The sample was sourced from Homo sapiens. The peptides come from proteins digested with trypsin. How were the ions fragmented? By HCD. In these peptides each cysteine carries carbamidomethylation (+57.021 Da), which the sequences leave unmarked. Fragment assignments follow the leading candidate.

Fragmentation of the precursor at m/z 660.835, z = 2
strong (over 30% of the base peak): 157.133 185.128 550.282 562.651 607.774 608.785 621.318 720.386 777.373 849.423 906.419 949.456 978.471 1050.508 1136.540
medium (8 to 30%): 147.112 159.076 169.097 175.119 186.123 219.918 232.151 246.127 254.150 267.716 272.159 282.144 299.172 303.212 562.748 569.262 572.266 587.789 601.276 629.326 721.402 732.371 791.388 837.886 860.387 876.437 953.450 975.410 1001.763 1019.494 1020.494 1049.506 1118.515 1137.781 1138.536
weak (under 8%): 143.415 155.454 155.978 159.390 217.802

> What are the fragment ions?
147.112  y1 +K
550.282  y6
621.318  y7 +A
720.386  y8 +V
849.423  y9 +E
978.471  y10 +Q(deam)
1049.506  y11 +A
1136.540  y12 +S
185.128  b2 +LA
272.159  b3 +S
601.276  b6 +AQ(deam)E
254.150  b3-H2O
157.133  a2
159.076  int AS

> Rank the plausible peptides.
LASAQ(deam)EVAGSTSAK, 99%